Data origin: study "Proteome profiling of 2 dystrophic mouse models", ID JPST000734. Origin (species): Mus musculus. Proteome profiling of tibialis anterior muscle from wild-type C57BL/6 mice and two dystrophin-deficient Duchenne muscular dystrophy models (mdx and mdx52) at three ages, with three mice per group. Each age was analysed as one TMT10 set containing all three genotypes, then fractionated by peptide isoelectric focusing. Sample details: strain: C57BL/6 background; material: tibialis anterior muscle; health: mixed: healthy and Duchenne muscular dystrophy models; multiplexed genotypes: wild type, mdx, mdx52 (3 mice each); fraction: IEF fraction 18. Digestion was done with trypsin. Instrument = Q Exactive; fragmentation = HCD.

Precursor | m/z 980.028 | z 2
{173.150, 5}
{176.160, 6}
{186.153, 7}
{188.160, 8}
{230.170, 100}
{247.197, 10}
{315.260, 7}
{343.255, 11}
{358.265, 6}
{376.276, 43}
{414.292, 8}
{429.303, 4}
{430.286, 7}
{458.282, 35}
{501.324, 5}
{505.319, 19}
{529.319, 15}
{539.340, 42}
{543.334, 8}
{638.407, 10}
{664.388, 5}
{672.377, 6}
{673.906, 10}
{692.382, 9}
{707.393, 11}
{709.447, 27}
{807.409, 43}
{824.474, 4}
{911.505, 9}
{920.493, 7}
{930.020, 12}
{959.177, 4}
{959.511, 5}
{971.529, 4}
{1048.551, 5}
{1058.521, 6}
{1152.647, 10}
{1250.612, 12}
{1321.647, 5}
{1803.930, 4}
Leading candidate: (+229.16)-K(+100.02)AYDLQSDAVYK(+229.16)
Posterior probability: 90%
Modified residues: a TMT 6/10/11-plex tag on the N-terminus, succinylation on K1 and a TMT 6/10/11-plex tag on K12
Formula: C83[13C]8H141N17[15N]2O28
Calculated monoisotopic mass: 1958.0403 Da
Backbone bonds with an ion: 11 of 11
From protein: Nebulin (Neb, A0A571BF58)
Residues: 3855-3866
Organism: Mus musculus
Observed mass: 1958.041 Da
Residues whose order the peaks leave open: none
Fragment matches:
{173.150, 5} unassigned
{176.160, 6} unassigned
{186.153, 7} unassigned
{188.160, 8} unassigned
{230.170, 100} cleaved tag
{247.197, 10} unassigned
{315.260, 7} unassigned
{343.255, 11} unassigned
{358.265, 6} y1-H2O
{376.276, 43} y1
{414.292, 8} unassigned
{429.303, 4} unassigned
{430.286, 7} a1
{458.282, 35} b1
{501.324, 5} a2
{505.319, 19} unassigned
{529.319, 15} b2
{539.340, 42} y2
{543.334, 8} unassigned
{638.407, 10} y3
{664.388, 5} a3
{672.377, 6} unassigned
{673.906, 10} unassigned
{692.382, 9} b3
{707.393, 11} unassigned
{709.447, 27} y4
{807.409, 43} b4
{824.474, 4} y5
{911.505, 9} y6
{920.493, 7} b5
{930.020, 12} unassigned
{959.177, 4} unassigned
{959.511, 5} unassigned
{971.529, 4} unassigned
{1048.551, 5} b6
{1058.521, 6} unassigned
{1152.647, 10} y8
{1250.612, 12} b8
{1321.647, 5} b9
{1803.930, 4} unassigned